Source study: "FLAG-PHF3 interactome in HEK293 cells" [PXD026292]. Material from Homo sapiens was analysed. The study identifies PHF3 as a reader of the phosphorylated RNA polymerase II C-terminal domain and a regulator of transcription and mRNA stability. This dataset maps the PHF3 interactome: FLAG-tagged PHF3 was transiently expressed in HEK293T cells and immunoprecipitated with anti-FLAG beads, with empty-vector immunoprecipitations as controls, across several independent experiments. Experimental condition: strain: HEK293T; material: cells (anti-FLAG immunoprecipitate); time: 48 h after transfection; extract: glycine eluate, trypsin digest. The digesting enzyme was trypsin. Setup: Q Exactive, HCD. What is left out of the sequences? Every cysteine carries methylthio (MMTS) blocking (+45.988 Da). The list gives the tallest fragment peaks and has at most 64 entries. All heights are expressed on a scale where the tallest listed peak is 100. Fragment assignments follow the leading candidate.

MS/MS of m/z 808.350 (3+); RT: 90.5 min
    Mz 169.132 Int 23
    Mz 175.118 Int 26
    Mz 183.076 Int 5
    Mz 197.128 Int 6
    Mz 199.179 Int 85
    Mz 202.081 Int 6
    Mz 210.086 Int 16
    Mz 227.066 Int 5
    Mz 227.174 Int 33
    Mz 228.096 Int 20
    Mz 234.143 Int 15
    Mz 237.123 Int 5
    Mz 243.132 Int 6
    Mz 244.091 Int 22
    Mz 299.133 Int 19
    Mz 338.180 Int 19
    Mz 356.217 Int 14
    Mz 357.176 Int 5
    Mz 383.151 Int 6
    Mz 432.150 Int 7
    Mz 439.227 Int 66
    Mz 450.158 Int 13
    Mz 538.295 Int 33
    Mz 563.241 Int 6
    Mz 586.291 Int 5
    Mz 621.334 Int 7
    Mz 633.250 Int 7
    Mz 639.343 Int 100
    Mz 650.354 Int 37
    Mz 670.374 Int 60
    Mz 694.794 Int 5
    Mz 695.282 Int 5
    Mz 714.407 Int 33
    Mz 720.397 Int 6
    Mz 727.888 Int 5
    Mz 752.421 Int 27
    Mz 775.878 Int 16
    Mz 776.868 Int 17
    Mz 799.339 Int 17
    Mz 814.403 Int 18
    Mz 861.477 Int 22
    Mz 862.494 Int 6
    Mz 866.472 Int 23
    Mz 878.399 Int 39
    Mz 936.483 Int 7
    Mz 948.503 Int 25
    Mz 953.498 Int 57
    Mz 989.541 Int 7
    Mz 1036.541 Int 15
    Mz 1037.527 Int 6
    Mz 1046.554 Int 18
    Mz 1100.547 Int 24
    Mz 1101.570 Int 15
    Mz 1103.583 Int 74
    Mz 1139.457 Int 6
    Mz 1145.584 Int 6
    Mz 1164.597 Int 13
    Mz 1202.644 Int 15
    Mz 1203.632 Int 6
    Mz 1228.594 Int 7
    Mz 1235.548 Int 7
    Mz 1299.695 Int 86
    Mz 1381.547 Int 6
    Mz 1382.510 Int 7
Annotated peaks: 175.12 y1; 338.18 y2; 439.23 y3; 538.30 y4; 639.34 y5; 752.42 y6; 866.47 y7; 953.50 y8; 1100.55 y9; 1228.59 y10; 227.17 b2; 356.22 b3; 621.33 y5-H2O; 936.48 y8-NH3; 1036.54 y9-CH4SO; 1164.60 y10-CH4SO; 199.18 a2
Proposed peptides:
  LIEAEDNM[Oxidation]NCQM[Oxidation]SNITVTYR: firm, 99%
Modified residues: oxidation on M8 and oxidation on M12 | Calculated monoisotopic mass: 2422.0273 Da | Matched intensity: 42% | Cleavages seen: 12 of 19 | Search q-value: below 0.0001 | Protein match: Small nuclear ribonucleoprotein Sm D3 (SNRPD3, P62318) | Location: 32-51 | Species: Homo sapiens | Observed mass: 2422.028 Da | Residues the ladder does not order: A4-C10